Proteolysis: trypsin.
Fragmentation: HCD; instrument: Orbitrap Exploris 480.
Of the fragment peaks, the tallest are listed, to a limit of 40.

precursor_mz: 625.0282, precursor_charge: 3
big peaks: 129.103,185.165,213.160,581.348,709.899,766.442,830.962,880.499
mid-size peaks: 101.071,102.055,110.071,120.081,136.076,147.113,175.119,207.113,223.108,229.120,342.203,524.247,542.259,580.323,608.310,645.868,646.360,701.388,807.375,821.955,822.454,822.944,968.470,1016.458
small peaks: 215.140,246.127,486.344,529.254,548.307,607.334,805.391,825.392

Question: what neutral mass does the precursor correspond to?
1872.063 Da, where the mass equals 3 times (m/z − 1.00728).

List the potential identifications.
IVEIQEPIGHRDVVLR, 0.99

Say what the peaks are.
175.119 (y1 +R) | 486.344 (y4 +VVL) | 581.348 (y10 2+) | 645.868 (y11 2+ +E) | 709.899 (y12 2+ +Q) | 766.442 (y13 2+ +I) | 830.962 (y14 2+ +E) | 880.499 (y15 2+ +V) | 213.160 (b2 +IV) | 342.203 (b3 +E) | 701.388 (y12-NH3 2+) | 821.955 (y14-H2O 2+) | 822.454 (y14-NH3 2+) | 185.165 (a2) | 229.120 (VE internal) | 101.071 (immonium Q) | 102.055 (immonium E) | 110.071 (immonium H)

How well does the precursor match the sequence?
Error +2.5 ppm vs. calculated m/z 625.0267.